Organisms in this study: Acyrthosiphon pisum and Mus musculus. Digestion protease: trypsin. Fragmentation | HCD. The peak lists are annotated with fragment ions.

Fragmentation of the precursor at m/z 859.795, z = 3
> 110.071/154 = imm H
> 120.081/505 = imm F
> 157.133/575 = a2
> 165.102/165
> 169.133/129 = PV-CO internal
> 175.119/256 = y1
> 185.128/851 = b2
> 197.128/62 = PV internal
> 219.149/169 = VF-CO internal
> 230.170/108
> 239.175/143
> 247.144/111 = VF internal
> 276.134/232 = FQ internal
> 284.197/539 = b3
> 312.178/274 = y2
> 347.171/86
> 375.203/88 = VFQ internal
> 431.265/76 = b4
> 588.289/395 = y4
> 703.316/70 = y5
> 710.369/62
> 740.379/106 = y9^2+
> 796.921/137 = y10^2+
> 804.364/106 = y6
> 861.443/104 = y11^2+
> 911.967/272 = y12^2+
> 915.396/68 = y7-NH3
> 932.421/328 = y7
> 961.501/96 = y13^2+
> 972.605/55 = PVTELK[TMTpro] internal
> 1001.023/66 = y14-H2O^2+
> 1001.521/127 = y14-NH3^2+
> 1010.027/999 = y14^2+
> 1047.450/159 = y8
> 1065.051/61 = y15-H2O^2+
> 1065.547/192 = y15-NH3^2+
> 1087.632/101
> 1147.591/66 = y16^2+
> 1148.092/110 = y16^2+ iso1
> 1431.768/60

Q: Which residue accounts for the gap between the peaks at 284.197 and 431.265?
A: Peak-to-peak difference 147.068; matches phenylalanine (F), residue mass 147.068.

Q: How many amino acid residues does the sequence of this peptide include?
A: 19 residues in total.

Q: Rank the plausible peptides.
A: ALVFQPVTELK[TMTpro]DQTDFEHR (0.99)

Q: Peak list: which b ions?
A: b2, b3 and b4.

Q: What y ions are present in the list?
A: y1, y2, y4, y5, y6, y7, y8, y9, y10, y11, y12, y13, y14 and y16.

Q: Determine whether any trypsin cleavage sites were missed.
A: Yes, 1: after K11.

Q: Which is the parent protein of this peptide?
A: ATP-dependent 6-phosphofructokinase, muscle type (Pfkm, P47857, Mus musculus), residues 717 to 735.